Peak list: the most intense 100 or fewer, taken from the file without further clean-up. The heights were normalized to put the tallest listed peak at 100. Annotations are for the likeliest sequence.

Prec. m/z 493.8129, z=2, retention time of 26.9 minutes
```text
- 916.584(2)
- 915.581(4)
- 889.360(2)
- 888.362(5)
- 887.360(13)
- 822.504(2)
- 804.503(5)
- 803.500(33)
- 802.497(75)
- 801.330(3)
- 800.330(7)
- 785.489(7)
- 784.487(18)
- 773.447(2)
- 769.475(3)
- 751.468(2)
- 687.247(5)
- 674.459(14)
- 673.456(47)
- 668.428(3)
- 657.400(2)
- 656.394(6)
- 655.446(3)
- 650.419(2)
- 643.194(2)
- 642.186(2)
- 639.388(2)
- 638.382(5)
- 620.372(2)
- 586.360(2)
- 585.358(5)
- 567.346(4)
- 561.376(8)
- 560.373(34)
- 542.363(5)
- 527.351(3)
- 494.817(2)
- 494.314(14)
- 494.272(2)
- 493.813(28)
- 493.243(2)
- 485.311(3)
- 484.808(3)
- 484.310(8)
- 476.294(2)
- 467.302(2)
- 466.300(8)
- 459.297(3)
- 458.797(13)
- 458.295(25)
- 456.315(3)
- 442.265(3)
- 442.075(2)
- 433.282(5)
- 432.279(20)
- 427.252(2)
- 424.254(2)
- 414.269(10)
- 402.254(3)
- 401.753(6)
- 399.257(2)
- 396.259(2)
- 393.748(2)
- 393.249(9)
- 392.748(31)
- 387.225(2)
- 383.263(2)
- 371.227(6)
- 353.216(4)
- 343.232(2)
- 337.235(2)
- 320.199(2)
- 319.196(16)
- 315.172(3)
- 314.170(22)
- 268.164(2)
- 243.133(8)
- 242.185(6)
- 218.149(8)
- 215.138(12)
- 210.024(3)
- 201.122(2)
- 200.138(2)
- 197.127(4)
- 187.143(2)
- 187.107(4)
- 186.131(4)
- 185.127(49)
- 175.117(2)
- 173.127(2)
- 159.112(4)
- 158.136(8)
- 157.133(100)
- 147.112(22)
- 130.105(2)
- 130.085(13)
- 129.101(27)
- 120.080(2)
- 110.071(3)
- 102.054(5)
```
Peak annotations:
- 147.112: y1
- 218.149: y2
- 319.196: y3
- 432.279: y4
- 560.373: y5
- 673.456: y6
- 337.235: y6^2
- 802.497: y7
- 401.753: y7^2
- 915.581: y8
- 458.295: y8^2
- 185.127: b2
- 314.170: b3
- 427.252: b4
- 668.428: b6
- 769.475: b7
- 129.101: y1-H2O
- 130.085: y1-NH3
- 200.138: y2-H2O
- 201.122: y2-NH3
- 414.269: y4-H2O
- 542.363: y5-H2O
- 655.446: y6-H2O
- 784.487: y7-H2O
- 392.748: y7-H2O^2
- 650.419: b6-H2O
- 751.468: b7-H2O
- 822.504: b8-H2O
- 157.133: a2
- 399.257: a4
- 493.813: prec^2
- 187.143: internal LT-CO
- 197.127: internal LT-H2O
- 215.138: internal LT
- 242.185: internal IK
- 243.133: internal LE
- 343.232: internal KLT
- 353.216: internal EIK-H2O
- 371.227: internal EIK
- 456.315: internal IKLT
- 484.310: internal LEIK
- 102.054: immonium E
- 130.105: y1-H2O isotope
- 158.136: a2 isotope
- 186.131: b2 isotope
- 315.172: b3 isotope
- 320.199: y3 isotope
- 393.249: y7-H2O^2 isotope
- 393.748: y7-H2O^2 2nd isotope
- 402.254: y7^2 isotope
- 433.282: y4 isotope
- 458.797: y8^2 isotope
- 459.297: y8^2 2nd isotope
- 485.311: internal LEIK isotope
- 494.314: prec^2 isotope
- 494.817: prec^2 2nd isotope
- 561.376: y5 isotope
- 674.459: y6 isotope
- 785.489: y7-H2O isotope
- 803.500: y7 isotope
- 804.503: y7 2nd isotope
- 916.584: y8 isotope
ID: ALEIKLTAK (0.99)
Mods: none | Calculated mass: 985.6172 Da | Precursor mass error: -6.0 ppm | Intensity explained: 86% | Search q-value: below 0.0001 | From protein: Large ribosomal subunit protein bL9 (rplI, A5FE75) | Residues the ladder does not order: none

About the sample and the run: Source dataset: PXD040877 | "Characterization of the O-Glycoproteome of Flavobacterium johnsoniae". Organism(s): Flavobacterium johnsoniae UW101. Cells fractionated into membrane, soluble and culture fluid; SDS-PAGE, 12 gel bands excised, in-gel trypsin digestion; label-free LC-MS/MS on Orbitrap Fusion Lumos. Experimental condition: strain: UW101; material: soluble fraction; extract: SDS-PAGE gel bands, trypsin digest. Proteins were subjected to digestion with trypsin. Spectra were acquired on Orbitrap Fusion Lumos.